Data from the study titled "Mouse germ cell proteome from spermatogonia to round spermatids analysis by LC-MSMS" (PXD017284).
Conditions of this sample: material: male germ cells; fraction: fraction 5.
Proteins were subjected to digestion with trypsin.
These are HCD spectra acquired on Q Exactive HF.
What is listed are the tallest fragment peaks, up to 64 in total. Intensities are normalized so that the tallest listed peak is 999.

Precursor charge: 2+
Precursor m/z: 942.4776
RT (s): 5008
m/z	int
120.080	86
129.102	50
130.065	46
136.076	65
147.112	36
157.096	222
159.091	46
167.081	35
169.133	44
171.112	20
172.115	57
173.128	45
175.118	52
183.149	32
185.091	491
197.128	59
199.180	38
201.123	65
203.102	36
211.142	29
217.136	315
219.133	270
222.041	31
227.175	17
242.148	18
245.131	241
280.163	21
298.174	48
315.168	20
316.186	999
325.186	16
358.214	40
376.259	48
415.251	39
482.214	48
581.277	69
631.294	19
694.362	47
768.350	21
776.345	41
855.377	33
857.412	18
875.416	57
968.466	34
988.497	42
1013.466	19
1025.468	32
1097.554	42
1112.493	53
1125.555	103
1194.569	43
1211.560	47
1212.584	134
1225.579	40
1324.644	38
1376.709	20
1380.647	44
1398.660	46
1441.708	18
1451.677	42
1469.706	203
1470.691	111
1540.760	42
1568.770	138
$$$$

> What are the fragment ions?
- y2+, 219.133
- y3+, 316.186
- y4+, 415.251
- b2+, 245.131
- b3+, 358.214
- b7+, 776.345
- b8+, 875.416
- b9+, 988.497
- b10+, 1125.555
- b11+, 1212.584
- b12+, 1398.660
- b13+, 1469.706
- b14+, 1568.770
- y2-H2O+, 201.123
- y3-H2O+, 298.174
- b11-H2O+, 1194.569
- b12-H2O+, 1380.647
- a2+, 217.136
- a10+, 1097.554
- a13+, 1441.708
- PS-CO internal, 157.096
- PS-H2O internal, 167.081
- VP-CO internal, 169.133
- AV internal, 171.112
- PS internal, 185.091
- VP internal, 197.128
- LI-CO internal, 199.180
- LI internal, 227.175
- HSWA internal, 482.214
- immonium W, 159.091

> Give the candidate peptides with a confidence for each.
MLISSEDVLHSWAVPSL (confidence 0.99)